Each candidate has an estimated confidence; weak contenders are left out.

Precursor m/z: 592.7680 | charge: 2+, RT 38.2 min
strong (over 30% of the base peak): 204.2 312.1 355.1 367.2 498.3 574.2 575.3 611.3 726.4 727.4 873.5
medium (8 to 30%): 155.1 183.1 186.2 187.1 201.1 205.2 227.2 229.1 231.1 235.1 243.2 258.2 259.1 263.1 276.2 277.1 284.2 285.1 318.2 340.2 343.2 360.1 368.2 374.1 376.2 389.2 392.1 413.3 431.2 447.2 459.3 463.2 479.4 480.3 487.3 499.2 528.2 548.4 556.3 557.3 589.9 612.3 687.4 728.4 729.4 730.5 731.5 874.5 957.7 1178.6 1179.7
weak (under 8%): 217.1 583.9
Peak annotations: [(204.2, "y2"), (367.2, "y3"), (498.3, "y4"), (611.3, "y5"), (726.4, "y6"), (873.5, "y7"), (183.1, "b2"), (312.1, "b3"), (459.3, "b4"), (574.2, "b5"), (687.4, "b6"), (186.2, "y2-H2O"), (480.3, "y4-H2O"), (155.1, "a2"), (284.2, "a3"), (431.2, "a4"), (583.9, "p-H2O^2"), (368.2, "y3 13C"), (499.2, "y4 13C"), (612.3, "y5 13C"), (727.4, "y6 13C"), (874.5, "y7 13C")]
ID: (pyro)-QAEFDIMYGK
Confidence: firm
PTMs: cyclisation to pyroglutamate on the N-terminus; Calculated monoisotopic mass: 1183.5220 Da; Precursor error: -0.4 ppm; Bonds covered: 7 of 9; Precursor neutral mass: 1183.521 Da

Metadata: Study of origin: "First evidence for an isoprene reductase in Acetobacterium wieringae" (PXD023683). The sample: organism: enrichment culture (Acetobacterium wieringae and Comamonas sp.); material: cells; medium: H2/bicarbonate minimal medium; treatment: no isoprene; time: 10 days. Proteolysis was carried out with trypsin. Acquisition: HCD on Orbitrap Fusion Lumos. Fragment masses are of low resolution, good to about 0.5 m/z.